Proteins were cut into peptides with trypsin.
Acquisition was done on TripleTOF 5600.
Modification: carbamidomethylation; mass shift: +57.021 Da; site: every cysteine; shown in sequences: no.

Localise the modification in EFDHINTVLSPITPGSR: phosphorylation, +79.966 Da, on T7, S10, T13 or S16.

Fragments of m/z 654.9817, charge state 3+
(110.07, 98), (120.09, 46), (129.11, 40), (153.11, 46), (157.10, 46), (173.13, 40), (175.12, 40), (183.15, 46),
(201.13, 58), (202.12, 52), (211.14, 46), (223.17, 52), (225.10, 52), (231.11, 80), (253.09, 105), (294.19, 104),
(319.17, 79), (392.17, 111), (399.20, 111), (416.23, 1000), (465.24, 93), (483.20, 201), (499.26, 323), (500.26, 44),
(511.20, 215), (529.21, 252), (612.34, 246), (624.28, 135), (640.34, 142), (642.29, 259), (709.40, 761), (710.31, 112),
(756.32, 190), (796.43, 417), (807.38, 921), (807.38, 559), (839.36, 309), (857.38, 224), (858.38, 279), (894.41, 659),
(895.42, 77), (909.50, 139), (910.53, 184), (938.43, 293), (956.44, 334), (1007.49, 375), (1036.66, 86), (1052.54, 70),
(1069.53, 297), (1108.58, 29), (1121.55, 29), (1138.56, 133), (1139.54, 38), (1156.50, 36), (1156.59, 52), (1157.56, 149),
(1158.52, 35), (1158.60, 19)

The peptide is EFDHINTVLSPIT[Phospho]PGSR; the site is T13. ion(s): y6 at 710.31 and y7 at 807.38 | fits: T13 | does not fit: S10. The ions y3 at 319.17 and y4 at 416.23 fit T13 and not S16. Agreement with y7 at 807.38, y8 at 894.41 and y9 at 1007.49 is found for T13 but not for T7.

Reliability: near certain, 99%
Interpreted peaks:
175.12: y1 +R
319.17: y3 +GS
416.23: y4 +P
710.31: y6 +IT[Phospho]
807.38: y7 +P
894.41: y8 +S
1007.49: y9 +L
529.21: b4
642.29: b5 +I
756.32: b6 +N
857.38: b7 +T
956.44: b8 +V
1069.53: b9 +L
399.20: y4-NH3
499.26: y5-H3PO4
612.34: y6-H3PO4
709.40: y7-H3PO4
796.43: y8-H3PO4
909.50: y9-H3PO4
511.20: b4-H2O
624.28: b5-H2O
839.36: b7-H2O
938.43: b8-H2O
1138.56: b10-H2O
1139.54: b10-NH3
183.15: int. PI-CO
211.14: int. PI
253.09: int. DH
110.07: imm(H)